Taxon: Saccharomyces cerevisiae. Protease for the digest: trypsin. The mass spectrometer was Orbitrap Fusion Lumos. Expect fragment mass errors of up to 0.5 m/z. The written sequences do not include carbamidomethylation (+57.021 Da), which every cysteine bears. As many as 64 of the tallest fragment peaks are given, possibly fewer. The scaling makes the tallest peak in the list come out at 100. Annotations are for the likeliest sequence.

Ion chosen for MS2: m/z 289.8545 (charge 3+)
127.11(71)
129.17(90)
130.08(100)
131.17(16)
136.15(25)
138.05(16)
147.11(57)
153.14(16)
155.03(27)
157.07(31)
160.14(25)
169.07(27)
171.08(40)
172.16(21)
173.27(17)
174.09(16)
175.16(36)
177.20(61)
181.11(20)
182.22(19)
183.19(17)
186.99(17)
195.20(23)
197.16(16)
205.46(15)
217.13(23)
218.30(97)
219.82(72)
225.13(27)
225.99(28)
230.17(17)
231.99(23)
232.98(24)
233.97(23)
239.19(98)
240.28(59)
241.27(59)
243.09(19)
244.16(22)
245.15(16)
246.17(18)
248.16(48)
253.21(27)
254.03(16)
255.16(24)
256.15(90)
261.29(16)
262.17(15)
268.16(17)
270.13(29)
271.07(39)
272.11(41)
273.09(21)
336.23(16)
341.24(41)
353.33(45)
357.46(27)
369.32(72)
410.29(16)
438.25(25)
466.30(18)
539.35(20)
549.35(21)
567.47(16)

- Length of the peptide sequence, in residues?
  8 residues in total.

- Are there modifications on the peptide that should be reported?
  Nope.

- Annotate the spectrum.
  a2 = 127.11; y1-18 = 129.17; y1 = 147.11; b2 = 155.03; y2 = 248.16; y7(3+) = 271.07; y6(2+) = 357.46; b4 = 410.29

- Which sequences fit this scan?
  GPVRLPTK
Probability: 99%

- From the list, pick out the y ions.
  y1, y2, y6 and y7.

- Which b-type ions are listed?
  b2 and b4.